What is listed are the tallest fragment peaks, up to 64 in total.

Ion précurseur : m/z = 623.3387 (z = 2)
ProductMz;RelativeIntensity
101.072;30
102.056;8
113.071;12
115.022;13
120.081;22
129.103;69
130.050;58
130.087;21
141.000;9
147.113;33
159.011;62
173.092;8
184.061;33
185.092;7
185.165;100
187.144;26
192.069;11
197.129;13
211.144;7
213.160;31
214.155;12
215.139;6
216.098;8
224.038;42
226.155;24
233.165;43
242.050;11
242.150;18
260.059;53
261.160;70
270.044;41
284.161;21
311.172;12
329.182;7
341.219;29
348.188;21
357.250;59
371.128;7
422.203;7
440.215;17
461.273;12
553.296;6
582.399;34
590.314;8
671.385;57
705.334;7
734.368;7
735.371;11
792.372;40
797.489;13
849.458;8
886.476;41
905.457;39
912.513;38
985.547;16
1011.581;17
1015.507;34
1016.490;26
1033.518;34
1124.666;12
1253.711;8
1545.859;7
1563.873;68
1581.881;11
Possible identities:
  VIQLSDELSNK 99%
Modified residues: none | Molecular formula: C53H92N14O20 | Calculated monoisotopic mass: 1244.6612 Da | Precursor error: +1.3 ppm | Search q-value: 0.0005 | Observed mass: 1244.663 Da
What each peak is:
  101.07 imm(Q)
  102.06 imm(E)
  129.10 y1-H2O
  130.09 y1-NH3
  147.11 y1
  185.17 a2
  213.16 b2
  261.16 y2
  311.17 internal-QLS-H2O
  329.18 internal-QLS
  341.22 b3
  348.19 y3
  461.27 y4
  590.31 y5
  705.33 y6
  792.37 y7
  905.46 y8
  1015.51 y9-H2O
  1016.49 y9-NH3
  1033.52 y9

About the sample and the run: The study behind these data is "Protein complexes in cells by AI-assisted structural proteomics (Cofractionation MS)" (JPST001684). The sample was prepared from Bacillus subtilis subsp. subtilis str. 168. Recorded for this sample: strain: 168. The proteins had been digested by trypsin. The instrument in this experiment was Q Exactive.